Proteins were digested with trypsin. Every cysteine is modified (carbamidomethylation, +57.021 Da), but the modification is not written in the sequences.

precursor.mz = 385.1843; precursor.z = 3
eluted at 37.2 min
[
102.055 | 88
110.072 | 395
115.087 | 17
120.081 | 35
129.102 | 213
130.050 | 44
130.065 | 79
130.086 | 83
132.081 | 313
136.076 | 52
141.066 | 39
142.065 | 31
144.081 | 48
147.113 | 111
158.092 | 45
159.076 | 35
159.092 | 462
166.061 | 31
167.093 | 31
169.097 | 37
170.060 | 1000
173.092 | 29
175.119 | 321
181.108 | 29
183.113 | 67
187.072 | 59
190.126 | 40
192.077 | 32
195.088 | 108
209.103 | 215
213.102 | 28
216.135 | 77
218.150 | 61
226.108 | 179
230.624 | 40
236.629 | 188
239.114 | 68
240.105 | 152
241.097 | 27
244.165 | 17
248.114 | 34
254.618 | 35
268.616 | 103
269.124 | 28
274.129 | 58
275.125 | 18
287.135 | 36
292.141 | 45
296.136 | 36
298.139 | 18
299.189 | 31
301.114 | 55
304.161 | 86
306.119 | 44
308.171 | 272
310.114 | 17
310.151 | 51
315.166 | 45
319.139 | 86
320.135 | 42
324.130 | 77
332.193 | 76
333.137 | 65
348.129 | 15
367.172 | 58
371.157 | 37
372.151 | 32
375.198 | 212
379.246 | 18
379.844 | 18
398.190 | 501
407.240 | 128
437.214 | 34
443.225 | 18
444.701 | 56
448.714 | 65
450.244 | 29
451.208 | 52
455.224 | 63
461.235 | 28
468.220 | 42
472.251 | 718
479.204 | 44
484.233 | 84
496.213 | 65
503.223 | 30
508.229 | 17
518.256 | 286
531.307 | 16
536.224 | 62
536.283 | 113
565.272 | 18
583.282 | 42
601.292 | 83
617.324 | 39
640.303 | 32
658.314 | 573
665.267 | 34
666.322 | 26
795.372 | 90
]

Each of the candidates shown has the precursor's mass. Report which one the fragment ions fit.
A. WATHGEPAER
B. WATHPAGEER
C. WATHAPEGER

A. Ion matches (b and y): 11 for A, 7 for B and 7 for C.

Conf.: confident
Annotated peaks: 102.055 is imm(E), 110.072 is imm(H), 158.092 is y1-17, 159.076 is GE-28 internal, 159.092 is imm(W), 167.093 is HG-28 internal, 169.097 is PA internal, 173.092 is AT internal, 175.119 is y1, 187.072 is GE internal, 195.088 is HG internal, 236.629 is y4^2, 239.114 is TH internal, 287.135 is y2-17, 292.141 is ATH-18 internal, 296.136 is THG internal, 298.139 is EPA internal, 304.161 is y2, 306.119 is HGE-18 internal, 310.151 is ATH internal, 324.130 is HGE internal, 367.172 is ATHG internal, 375.198 is y3, 398.190 is y7^2, 448.714 is y8^2, 455.224 is y4-17, 472.251 is y4, 484.233 is y9^2, 583.282 is y5-18, 601.292 is y5, 640.303 is y6-18, 658.314 is y6, 795.372 is y7